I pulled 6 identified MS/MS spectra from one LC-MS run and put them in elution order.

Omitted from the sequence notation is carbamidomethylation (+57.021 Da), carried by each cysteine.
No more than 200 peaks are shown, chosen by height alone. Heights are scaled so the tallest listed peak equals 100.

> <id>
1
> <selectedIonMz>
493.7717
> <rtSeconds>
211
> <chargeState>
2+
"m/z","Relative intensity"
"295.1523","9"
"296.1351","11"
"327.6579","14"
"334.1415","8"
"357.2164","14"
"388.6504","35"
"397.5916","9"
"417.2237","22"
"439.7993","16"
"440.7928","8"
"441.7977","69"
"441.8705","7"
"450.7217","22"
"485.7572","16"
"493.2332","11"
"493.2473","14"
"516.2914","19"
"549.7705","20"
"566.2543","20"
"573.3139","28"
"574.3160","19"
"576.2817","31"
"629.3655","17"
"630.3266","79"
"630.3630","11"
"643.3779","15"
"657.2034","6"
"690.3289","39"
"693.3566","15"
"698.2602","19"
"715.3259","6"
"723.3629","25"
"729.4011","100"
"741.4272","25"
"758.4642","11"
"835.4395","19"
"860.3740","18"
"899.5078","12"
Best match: EKVGGAAQAR
Reliability: probable
Molecular formula: C40H71N15O14; Backbone bonds with an ion: 4 of 9; Observed mass: 985.529 Da
Fragment ions: 357.2164 b3, 516.2914 y5, 573.3139 y6, 574.3160 y6 isotope, 630.3266 y7, 729.4011 y8

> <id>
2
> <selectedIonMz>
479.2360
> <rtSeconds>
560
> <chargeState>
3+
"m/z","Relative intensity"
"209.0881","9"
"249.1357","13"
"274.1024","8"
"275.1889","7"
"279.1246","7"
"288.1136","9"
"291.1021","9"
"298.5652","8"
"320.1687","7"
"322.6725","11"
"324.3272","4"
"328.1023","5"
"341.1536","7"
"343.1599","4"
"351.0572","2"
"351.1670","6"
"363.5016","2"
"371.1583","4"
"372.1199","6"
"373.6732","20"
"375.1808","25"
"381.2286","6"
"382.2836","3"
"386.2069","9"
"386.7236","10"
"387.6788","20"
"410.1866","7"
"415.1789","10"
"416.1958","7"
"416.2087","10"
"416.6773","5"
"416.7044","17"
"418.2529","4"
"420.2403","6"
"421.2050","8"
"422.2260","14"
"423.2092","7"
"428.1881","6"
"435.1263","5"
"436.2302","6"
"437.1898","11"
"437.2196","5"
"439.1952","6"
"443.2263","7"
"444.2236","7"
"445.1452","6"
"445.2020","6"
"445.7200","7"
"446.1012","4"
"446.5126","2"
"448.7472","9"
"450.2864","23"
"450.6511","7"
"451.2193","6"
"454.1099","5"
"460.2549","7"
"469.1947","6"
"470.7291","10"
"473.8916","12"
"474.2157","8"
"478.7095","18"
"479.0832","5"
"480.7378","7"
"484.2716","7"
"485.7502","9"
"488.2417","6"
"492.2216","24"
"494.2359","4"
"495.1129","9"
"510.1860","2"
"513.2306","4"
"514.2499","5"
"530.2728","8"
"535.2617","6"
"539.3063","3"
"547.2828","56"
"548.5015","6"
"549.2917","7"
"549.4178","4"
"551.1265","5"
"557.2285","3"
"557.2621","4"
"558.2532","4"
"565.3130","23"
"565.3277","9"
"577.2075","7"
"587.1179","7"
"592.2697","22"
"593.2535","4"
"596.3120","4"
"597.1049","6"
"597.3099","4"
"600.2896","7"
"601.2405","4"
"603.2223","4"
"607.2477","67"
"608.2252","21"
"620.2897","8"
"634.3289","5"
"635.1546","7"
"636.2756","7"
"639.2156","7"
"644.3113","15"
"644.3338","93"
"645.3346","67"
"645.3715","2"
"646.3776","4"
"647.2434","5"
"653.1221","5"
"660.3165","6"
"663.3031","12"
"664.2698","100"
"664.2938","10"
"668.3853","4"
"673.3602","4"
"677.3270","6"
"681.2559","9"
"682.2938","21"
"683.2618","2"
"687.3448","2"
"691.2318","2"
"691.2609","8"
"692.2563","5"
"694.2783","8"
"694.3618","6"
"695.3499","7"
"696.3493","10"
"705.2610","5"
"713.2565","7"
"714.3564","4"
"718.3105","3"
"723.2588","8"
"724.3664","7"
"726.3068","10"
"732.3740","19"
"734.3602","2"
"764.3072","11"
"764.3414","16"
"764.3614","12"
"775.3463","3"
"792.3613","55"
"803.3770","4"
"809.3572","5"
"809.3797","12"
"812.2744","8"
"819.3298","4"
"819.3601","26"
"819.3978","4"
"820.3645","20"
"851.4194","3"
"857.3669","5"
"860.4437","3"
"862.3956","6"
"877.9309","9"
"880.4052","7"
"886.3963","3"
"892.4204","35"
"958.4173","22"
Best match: RYGDDGKPSGEVR
Reliability: secure
Molecular formula: C59H94N20O22; Backbone bonds with an ion: 7 of 12; Observed mass: 1434.686 Da
Fragment ions: 274.1024 SGE internal, 320.1687 b2, 322.6725 y6^2+, 371.1583 PSGE internal, 386.2069 y3-17, 386.7236 y7^2+, 387.6788 b7-18^2+, 443.2263 y4-17, 460.2549 y4, 474.2157 b4-18, 492.2216 b4, 547.2828 y5, 607.2477 b5, 636.2756 a6, 644.3338 y6, 645.3346 y6 isotope, 647.2434 b6-17, 664.2698 b6, 775.3463 b7-17, 792.3613 b7

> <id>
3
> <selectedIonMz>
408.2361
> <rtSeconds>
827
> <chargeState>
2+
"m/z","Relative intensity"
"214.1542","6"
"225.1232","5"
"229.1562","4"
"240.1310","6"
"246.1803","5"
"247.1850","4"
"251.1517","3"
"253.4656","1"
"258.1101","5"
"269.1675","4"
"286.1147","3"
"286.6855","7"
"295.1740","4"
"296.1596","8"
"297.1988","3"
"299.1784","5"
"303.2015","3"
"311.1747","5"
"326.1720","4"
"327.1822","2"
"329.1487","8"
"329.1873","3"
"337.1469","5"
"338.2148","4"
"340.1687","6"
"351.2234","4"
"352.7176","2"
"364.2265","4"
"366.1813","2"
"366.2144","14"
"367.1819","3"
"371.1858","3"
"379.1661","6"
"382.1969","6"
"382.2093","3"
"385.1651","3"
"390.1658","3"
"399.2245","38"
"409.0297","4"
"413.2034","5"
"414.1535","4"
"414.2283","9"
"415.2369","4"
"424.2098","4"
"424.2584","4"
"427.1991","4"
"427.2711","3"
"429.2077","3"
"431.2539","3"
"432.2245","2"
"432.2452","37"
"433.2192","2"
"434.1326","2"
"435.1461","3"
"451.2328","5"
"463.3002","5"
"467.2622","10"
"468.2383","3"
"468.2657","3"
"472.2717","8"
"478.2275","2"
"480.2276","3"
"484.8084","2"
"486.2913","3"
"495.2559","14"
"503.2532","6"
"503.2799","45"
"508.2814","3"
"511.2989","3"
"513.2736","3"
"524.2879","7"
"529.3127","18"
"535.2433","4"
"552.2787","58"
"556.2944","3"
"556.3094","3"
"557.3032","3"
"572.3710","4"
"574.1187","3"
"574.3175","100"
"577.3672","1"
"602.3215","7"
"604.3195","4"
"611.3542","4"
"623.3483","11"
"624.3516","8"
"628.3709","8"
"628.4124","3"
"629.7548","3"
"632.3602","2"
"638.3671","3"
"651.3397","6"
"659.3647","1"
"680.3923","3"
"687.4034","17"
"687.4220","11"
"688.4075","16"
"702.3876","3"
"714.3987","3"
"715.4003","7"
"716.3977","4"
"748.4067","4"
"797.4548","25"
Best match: QLAAEGVK
Reliability: secure
Molecular formula: C35H62N10O12; Backbone bonds with an ion: 6 of 7; Observed mass: 814.458 Da
Fragment ions: 214.1542 a2, 225.1232 b2-17, 229.1562 y2-17, 246.1803 y2, 295.1740 b3-18, 296.1596 b3-17, 303.2015 y3, 366.2144 b4-18, 399.2245 p-18^2+, 414.2283 y4-18, 432.2452 y4, 495.2559 b5-18, 503.2799 y5, 552.2787 b6-18, 556.3094 y6-18, 574.3175 y6, 651.3397 b7-18, 687.4034 y7

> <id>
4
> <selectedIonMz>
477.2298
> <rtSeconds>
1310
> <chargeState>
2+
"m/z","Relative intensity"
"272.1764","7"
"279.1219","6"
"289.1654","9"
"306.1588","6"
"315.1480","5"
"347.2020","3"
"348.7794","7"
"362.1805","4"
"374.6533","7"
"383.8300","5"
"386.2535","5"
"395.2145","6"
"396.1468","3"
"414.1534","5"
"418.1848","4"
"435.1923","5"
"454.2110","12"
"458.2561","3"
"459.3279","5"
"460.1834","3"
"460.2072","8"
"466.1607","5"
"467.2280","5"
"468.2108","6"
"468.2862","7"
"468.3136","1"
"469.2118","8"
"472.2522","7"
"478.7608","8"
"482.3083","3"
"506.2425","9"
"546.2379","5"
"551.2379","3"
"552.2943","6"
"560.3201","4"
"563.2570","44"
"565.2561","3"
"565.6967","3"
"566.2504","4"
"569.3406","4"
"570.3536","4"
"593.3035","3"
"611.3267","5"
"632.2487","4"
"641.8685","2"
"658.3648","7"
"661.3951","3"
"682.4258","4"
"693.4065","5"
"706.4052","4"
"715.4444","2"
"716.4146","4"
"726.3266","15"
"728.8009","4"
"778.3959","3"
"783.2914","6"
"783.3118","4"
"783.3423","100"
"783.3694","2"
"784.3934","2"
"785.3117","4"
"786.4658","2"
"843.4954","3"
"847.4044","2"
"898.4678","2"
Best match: GLGYGAEMR
Reliability: secure
Molecular formula: C40H64N12O13S; Backbone bonds with an ion: 5 of 8; Observed mass: 952.445 Da
Fragment ions: 306.1588 y2, 506.2425 y4, 546.2379 y5-17, 563.2570 y5, 726.3266 y6, 783.3423 y7

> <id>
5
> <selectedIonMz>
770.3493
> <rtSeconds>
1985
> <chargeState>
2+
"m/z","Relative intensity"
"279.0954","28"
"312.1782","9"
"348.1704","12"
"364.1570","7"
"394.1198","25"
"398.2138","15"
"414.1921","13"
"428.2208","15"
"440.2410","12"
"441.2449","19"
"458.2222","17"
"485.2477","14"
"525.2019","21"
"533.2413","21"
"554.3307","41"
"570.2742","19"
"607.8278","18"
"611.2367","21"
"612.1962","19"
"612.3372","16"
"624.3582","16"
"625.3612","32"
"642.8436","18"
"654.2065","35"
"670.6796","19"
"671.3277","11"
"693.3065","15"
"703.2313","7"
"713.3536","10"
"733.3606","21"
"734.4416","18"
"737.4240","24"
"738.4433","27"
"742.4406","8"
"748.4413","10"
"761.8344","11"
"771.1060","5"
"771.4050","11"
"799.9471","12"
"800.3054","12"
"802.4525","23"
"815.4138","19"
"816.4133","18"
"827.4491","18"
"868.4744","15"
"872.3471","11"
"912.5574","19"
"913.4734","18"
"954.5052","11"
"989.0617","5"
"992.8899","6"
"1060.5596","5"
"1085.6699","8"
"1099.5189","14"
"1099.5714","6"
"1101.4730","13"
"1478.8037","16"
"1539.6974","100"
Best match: YDYDDMIALQHR
Reliability: probable
Molecular formula: C67H98N18O22S; Backbone bonds with an ion: 5 of 11; Observed mass: 1538.684 Da
Fragment ions: 279.0954 b2, 312.1782 y2, 440.2410 y3, 624.3582 y5, 654.2065 b5-18, 761.8344 p-17^2+, 868.4744 y7, 1539.6974 p

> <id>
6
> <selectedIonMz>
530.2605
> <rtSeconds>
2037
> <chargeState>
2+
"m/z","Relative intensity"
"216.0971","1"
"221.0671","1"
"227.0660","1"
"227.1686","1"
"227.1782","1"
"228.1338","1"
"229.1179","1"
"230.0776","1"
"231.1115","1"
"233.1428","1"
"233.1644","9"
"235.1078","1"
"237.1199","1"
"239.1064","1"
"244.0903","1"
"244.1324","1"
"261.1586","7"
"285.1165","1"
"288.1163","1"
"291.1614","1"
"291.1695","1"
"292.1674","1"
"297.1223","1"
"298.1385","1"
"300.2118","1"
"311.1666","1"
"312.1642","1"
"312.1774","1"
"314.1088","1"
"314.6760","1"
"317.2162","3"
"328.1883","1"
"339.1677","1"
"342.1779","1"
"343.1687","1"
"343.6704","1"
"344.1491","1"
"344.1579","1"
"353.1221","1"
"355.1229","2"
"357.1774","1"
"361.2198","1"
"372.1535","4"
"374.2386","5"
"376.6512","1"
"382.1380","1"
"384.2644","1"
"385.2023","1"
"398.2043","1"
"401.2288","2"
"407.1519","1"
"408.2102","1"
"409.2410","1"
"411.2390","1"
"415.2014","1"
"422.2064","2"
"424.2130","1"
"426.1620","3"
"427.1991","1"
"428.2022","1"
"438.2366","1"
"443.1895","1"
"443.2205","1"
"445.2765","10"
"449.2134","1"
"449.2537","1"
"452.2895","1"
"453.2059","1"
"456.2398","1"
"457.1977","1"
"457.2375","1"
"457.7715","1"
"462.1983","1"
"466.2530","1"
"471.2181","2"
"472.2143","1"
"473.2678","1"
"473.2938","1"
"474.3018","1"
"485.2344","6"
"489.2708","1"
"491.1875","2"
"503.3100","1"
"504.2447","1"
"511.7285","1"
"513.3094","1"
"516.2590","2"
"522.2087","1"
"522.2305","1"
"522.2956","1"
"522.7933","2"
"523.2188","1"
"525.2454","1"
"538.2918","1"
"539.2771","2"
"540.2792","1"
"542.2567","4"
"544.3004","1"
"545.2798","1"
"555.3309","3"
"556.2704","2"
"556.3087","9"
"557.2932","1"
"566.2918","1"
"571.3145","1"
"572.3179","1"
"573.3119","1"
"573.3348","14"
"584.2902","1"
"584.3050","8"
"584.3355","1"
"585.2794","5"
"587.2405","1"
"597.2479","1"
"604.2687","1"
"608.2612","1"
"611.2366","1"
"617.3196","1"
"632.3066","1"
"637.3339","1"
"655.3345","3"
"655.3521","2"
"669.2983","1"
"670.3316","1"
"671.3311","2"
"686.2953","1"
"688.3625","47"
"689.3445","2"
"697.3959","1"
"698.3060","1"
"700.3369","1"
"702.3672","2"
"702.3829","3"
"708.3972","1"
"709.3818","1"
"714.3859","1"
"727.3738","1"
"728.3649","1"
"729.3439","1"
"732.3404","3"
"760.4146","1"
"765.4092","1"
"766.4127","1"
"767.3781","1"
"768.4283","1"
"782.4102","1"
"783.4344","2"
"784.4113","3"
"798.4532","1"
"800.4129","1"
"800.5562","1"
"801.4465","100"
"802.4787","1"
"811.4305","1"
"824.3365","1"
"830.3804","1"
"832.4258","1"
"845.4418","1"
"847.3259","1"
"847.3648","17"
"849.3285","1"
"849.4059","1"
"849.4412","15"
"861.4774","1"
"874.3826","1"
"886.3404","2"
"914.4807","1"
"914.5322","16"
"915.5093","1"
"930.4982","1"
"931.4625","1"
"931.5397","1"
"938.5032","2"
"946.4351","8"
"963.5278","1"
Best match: LVDFYMSGK
Reliability: probable
Molecular formula: C49H74N10O14S; Backbone bonds with an ion: 5 of 8; Observed mass: 1058.506 Da
Fragment ions: 291.1695 y3, 328.1883 b3, 422.2064 y4, 732.3404 y6, 847.3648 y7, 946.4351 y8

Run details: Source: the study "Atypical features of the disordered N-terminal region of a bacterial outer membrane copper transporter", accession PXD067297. The sample comes from Caulobacter vibrioides NA1000. Sample conditions: strain: NA1000; medium: PYE. Proteolysis was carried out with trypsin. MS instrument: timsTOF Pro.